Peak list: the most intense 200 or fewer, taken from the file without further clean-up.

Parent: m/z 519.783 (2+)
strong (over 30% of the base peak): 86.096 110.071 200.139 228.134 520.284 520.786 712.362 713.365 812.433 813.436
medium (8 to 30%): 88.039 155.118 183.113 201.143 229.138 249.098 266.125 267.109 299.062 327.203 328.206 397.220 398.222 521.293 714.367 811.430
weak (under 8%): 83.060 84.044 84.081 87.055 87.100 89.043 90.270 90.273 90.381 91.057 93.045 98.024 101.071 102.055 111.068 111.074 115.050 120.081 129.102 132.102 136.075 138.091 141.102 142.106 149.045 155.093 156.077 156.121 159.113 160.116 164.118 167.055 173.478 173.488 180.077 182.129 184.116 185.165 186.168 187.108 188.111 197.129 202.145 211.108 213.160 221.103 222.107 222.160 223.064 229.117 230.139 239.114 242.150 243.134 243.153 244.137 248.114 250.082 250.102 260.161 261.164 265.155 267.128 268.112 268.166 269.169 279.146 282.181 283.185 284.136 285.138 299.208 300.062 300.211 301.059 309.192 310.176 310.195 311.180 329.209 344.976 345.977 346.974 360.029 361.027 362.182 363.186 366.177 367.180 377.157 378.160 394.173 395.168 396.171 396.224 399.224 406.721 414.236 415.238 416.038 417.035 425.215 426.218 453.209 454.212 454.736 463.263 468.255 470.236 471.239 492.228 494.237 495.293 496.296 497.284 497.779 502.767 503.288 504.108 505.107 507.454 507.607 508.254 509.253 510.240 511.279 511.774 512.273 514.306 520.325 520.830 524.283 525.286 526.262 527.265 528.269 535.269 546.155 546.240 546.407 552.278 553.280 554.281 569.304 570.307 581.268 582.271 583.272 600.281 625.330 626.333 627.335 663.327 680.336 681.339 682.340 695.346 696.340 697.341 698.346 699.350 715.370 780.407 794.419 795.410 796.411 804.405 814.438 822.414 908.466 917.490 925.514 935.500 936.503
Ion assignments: 132.102 y1; 260.161 y2; 397.220 y3; 526.262 y4; 625.330 y5; 712.362 y6; 811.430 y7; 228.134 b2; 327.203 b3; 414.236 b4; 242.150 y2-H2O; 243.134 y2-NH3; 508.254 y4-H2O; 211.108 b2-NH3; 309.192 b3-H2O; 310.176 b3-NH3; 396.224 b4-H2O; 495.293 b5-H2O; 87.055 a1; 200.139 a2; 299.208 a3; 159.113 int VS-CO; 185.165 int LV-CO; 187.108 int VS; 213.160 int LV; 229.117 int VE; 239.114 int EH-CO; 249.098 int EH-H2O; 266.125 int HQ; 267.109 int EH; 366.177 int VEH; 377.157 int EHQ-H2O; 395.168 int EHQ; 453.209 int SVEH; 494.237 int VEHQ; 84.044 immonium E-H2O; 86.096 immonium L/I; 101.071 immonium Q; 102.055 immonium E; 110.071 immonium H; 87.100 immonium L/I+i; 111.074 immonium H+i; 160.116 int VS-CO+i; 188.111 int VS+i; 201.143 a2+i; 202.145 a2+2i; 229.138 b2+i; 230.139 b2+2i; 243.153 y2-H2O+i; 244.137 y2-NH3+i; 250.102 int EH-H2O+i; 261.164 y2+i; 267.128 int HQ+i; 268.112 int EH+i; 300.211 a3+i; 310.195 b3-H2O+i; 311.180 b3-NH3+i; 378.160 int EHQ-H2O+i; 415.238 b4+i
Rank 1: NLVSVEHQL [99%]
Mods: none
Chemical formula: C45H75N13O15
Monoisotopic mass: 1037.5506 Da
Backbone bonds with an ion: 7 of 8
Order not shown by the fragments: N1-L2

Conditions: Sample from Homo sapiens. The peptides under study were measured in the absence of a protease digestion step. Run on Orbitrap Fusion, fragmented with HCD.